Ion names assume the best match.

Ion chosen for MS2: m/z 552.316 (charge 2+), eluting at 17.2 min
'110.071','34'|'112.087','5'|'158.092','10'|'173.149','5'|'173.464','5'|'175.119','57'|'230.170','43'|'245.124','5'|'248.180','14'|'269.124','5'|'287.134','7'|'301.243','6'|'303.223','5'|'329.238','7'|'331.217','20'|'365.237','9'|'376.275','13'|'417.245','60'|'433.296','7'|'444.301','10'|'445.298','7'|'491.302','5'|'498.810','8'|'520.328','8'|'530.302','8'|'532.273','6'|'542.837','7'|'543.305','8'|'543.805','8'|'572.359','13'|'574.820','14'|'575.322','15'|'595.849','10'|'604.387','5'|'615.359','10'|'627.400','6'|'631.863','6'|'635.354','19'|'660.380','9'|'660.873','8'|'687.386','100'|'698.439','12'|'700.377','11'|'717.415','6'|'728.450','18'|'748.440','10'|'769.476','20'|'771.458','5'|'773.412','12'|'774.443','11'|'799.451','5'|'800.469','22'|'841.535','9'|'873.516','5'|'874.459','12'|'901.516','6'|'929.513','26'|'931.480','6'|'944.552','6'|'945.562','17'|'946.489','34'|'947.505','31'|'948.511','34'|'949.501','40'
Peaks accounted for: 175.119 (y1 +R) | 417.245 (y3 +LE) | 532.273 (y4 +D) | 773.412 (y6 +LQ) | 331.217 (b1 +(+229.16)-T) | 444.301 (b2 +L) | 572.359 (b3 +Q) | 687.386 (b4 +D) | 800.469 (b5 +L) | 929.513 (b6 +E) | 158.092 (y1-NH3) | 287.134 (y2-NH3) | 303.223 (a1) | 901.516 (a6) | 543.305 (precursor-H2O++) | 543.805 (precursor-NH3++) | 112.087 (imm. R-NH3) | 230.170 (cleaved tag)
Peptide candidates:
  (+229.16)-TLQDLER	99%
Share of listed intensity explained: 43%
Taxon: Chaetomium thermophilum
Residues the ladder does not order: none

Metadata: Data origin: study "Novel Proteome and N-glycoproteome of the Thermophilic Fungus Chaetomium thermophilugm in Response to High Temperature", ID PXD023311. Sample: Thermochaetoides thermophila. Experimental condition: strain: CGMCC 3.17990; material: mycelium; medium: CCM medium; time: 3 days growth; temperature: 30, 50 and 55 °C mixed in one TMT set; fraction: 9. Digestion protease: trypsin. Spectra from Q Exactive Plus, fragmentation method HCD.